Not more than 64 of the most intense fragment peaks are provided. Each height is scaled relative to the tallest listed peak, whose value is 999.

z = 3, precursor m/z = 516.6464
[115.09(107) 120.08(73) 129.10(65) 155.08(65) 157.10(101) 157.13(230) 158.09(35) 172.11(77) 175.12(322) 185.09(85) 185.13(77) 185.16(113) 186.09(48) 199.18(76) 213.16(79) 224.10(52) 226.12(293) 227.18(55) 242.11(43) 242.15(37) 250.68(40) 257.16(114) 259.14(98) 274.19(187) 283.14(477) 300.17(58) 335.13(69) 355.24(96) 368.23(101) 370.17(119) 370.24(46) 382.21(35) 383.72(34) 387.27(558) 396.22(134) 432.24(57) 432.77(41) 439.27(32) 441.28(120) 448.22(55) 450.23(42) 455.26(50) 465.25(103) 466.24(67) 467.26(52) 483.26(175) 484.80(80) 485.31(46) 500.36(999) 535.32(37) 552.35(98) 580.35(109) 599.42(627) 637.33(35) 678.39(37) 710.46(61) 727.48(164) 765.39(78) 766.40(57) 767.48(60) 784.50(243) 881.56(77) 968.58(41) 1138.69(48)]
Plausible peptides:
* ALPQGLSPGQVIIVR, 99%
Monoisotopic mass: 1546.9195 Da; Backbone bonds with an ion: 12 of 14; Source protein: Galectin-12 (LGALS12, Q96DT0); Position in protein: 215-229; Stretches of unproven order: A1-L2, P3-Q4
Identified fragments: 175.12: y1 +R | 274.19: y2 +V | 387.27: y3 +I | 500.36: y4 +I | 250.68: y4++ | 599.42: y5 +V | 727.48: y6 +Q | 784.50: y7 +G | 881.56: y8 +P | 441.28: y8++ | 968.58: y9 +S | 484.80: y9++ | 1138.69: y11 +GL | 185.13: b2 +AL | 467.26: b5 +PQG | 580.35: b6 +L | 158.09: y1-NH3 | 257.16: y2-NH3 | 370.24: y3-NH3 | 710.46: y6-NH3 | 767.48: y7-NH3 | 432.77: y8-NH3++ | 450.23: b5-NH3 | 157.13: a2 | 439.27: a5 | 552.35: a6 | 155.08: internal-PG | 157.10: internal-SP-CO | 185.09: internal-SP | 185.16: internal-VI-CO | 186.09: internal-QG | 199.18: internal-II-CO | 213.16: internal-VI | 224.10: internal-SPG-H2O | 226.12: internal-PQ | 227.18: internal-II | 242.11: internal-SPG | 283.14: internal-PQG | 370.17: internal-SPGQ | 382.21: internal-PGQV | 396.22: internal-LPQG | 483.26: internal-PQGLS

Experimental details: Sample origin: Homo sapiens. Fragmentation method: HCD.